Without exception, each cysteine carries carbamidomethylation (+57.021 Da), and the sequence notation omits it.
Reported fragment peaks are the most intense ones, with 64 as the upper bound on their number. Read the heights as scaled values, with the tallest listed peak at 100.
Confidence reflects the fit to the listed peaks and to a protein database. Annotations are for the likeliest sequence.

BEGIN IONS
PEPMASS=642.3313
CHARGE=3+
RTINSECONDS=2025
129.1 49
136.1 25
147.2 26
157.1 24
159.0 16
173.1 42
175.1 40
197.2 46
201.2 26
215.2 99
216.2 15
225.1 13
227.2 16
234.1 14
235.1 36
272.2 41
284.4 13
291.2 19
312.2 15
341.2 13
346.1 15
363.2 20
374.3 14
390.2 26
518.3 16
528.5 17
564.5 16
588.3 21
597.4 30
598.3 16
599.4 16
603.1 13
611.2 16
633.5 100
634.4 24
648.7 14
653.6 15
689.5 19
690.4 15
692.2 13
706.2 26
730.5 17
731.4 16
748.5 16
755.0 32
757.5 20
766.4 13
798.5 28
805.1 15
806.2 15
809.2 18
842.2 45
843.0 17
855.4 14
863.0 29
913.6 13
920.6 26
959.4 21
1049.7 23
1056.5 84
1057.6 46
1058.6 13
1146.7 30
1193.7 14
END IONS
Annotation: y1-H2O = 129.1, y1 = 147.2, a2 = 215.2, b2-H2O = 225.1, y2 = 234.1, y3 = 291.2, b3-H2O = 312.2, y4 = 390.2, y12^2 = 597.4, y6-NH3 or y18^3 = 599.4, y14^2 = 689.5, y7 = 730.5, y15^2 = 755.0, y16^2 = 798.5, y17^2 = 842.2, y10 = 959.4, y11 = 1056.5, y11 13C = 1057.6, y12 = 1193.7
Matches: {"EISSMAIHPGGDNLIVGSK": 0.99}
Molecular formula: C82H137N23O28S; Error: -0.2 ppm; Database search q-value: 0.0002; Measured neutral mass: 1923.972 Da; Order not fixed by the main ion series: E1-I2, A6-I7, G10-D12, N13-I15

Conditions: Derived from Arabidopsis thaliana. enzyme=trypsin. Recorded on Orbitrap Fusion. The fragment scans are low resolution (about ±0.5 m/z).